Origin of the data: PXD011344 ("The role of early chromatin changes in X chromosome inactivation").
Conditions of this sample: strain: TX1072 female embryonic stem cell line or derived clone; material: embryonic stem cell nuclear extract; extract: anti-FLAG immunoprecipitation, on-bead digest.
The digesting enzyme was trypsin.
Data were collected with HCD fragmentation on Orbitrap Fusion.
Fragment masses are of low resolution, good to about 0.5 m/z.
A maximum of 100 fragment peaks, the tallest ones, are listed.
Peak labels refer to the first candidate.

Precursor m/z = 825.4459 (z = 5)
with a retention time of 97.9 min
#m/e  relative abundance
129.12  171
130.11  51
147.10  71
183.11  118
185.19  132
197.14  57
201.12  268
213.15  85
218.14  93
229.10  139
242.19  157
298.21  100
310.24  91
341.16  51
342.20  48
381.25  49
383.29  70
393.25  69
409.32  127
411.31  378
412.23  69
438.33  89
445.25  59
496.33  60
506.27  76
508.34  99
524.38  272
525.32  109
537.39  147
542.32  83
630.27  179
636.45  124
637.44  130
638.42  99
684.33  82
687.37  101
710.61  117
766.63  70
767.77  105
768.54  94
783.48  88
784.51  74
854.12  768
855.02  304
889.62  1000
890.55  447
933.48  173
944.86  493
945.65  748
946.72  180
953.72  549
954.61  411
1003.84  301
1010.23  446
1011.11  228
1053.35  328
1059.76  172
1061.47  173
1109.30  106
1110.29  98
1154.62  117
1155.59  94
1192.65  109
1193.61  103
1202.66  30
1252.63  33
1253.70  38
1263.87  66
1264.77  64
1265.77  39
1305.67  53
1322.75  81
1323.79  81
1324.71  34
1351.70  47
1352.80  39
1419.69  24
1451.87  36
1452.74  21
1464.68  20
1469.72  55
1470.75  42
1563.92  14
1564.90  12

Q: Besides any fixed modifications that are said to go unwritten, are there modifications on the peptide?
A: No, nothing to report.

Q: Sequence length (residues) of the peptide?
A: 37 residues long.

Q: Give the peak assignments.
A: 129.12 (y1-H2O) | 147.10 (y1) | 201.12 (a2 or y2-NH3) | 218.14 (y2) | 229.10 (b2) | 411.31 (b4-H2O) | 412.23 (b4-H2O 13C) | 445.25 (y4) | 524.38 (b5-H2O) | 525.32 (b5-H2O 13C) | 542.32 (b5) | 637.44 (b6-H2O) | 687.37 (y6) | 710.61 (y12++) | 767.77 (y13++) | 783.48 (b7) | 854.12 (y15++) | 889.62 (y16++) | 933.48 (y8) | 953.72 (y17++) | 1003.84 (b18++) | 1010.23 (y18++) | 1053.35 (b19++) | 1059.76 (y19++) | 1061.47 (y9) | 1109.30 (y20++) | 1154.62 (b10) | 1155.59 (b10 13C) | 1192.65 (y10) | 1193.61 (y10 13C) | 1263.87 (y23++) | 1322.75 (b12) | 1323.79 (b12 13C) | 1419.69 (y12) | 1451.87 (b13-H2O) | 1469.72 (b13) | 1470.75 (b13 13C)

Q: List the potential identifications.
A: EVLSLLQEKNPAFKPVLVVIQAGDDNLMKDMNQNLAK
Reliability: confident
Other candidates: none

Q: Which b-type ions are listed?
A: b2, b5, b7, b10, b12, b13, b18 and b19.

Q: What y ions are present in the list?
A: y1, y2, y4, y6, y8, y9, y10, y12, y13, y15, y16, y17, y18, y19, y20 and y23.

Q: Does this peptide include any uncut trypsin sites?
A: The number of missed sites is 2: after K9 and K29.

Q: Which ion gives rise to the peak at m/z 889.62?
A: m/z 889.62 is labelled y16++, which refers to the last 16 residues (AGDDNLMKDMNQNLAK), charge 2+.